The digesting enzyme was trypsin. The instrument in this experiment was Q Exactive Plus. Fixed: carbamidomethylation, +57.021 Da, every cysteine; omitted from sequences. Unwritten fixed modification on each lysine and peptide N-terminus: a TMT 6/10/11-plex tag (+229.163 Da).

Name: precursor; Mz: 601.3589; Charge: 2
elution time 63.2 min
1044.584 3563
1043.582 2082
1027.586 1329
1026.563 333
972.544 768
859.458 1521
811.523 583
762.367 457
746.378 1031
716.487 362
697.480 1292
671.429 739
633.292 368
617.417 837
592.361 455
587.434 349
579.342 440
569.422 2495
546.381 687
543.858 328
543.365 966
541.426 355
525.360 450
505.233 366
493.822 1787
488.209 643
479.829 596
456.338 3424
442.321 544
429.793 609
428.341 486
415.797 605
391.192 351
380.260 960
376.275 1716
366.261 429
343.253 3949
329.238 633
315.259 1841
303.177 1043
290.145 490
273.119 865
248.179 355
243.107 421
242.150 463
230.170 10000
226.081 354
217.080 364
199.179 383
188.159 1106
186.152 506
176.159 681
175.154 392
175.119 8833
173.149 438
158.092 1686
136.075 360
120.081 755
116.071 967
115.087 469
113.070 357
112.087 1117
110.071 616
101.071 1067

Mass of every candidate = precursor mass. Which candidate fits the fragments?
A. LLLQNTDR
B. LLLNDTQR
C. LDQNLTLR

(A)
Totals of matched b and y ions: 12 for A, 9 for B and 4 for C.

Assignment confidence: very strong, 99%
Ions assigned: 175.119 = y1+; 290.145 = y2+; 391.192 = y3+; 505.233 = y4+; 633.292 = y5+; 746.378 = y6+; 859.458 = y7+; 343.253 = b1+; 456.338 = b2+; 569.422 = b3+; 697.480 = b4+; 811.523 = b5+; 158.092 = y1-NH3+; 273.119 = y2-NH3+; 488.209 = y4-NH3+; 315.259 = a1+; 428.341 = a2+; 541.426 = a3+; 217.080 = int(TD); 242.150 = int(LQ); 243.107 = int(QN); 101.071 = imm. Q; 112.087 = imm. R-NH3; 230.170 = cleaved tag